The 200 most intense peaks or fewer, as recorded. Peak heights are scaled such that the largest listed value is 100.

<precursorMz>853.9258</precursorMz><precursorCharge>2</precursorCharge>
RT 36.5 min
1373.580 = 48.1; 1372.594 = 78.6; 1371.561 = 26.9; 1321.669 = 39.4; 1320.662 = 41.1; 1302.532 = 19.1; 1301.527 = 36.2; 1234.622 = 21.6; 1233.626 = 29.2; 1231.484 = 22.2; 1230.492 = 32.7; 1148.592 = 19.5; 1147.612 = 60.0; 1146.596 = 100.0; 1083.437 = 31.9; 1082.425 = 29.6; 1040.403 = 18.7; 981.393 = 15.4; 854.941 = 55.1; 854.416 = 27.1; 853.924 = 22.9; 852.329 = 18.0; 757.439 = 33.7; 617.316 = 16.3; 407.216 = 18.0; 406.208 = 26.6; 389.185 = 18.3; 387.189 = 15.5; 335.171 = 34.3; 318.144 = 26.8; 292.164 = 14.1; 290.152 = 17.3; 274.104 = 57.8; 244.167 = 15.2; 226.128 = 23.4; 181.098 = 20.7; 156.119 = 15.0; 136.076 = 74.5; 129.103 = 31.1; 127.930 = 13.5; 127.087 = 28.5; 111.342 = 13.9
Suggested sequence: SGELSSPEYPRPYPK (confidence 0.90)
PTMs: none | Molecular formula: C77H115N19O25 | Intensity explained: 38% | Bonds covered: 6 of 14 | Source protein: Mannan-binding lectin serine protease 2 (MASP2, O00187) | Position in protein: 193-207 | Measured neutral mass: 1705.837 Da
Fragment annotation: 244.167 = y(2) +PK, 757.439 = y(6), 1146.596 = y(9) +PEY, 1233.626 = y(10) +S, 617.316 = y(10)²⁺, 1320.662 = y(11) +S, 274.104 = b(3) +SGE, 387.189 = b(4) +L, 129.103 = y(1)-H2O, 853.924 = parent²⁺, 136.076 = imm(Y), 1234.622 = y(10) iso1, 1321.669 = y(11) iso1

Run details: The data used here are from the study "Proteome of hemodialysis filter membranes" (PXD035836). The sample material stems from Homo sapiens. The sample: material: hemodialysis membrane eluate; clinical group: end stage renal disease; treatment: hemodialysis; extract: chaotropic buffer elution; time: day 5; method: Orbitrap Exploris 480 with FAIMS. The digestion used trypsin. Precursors were fragmented using HCD.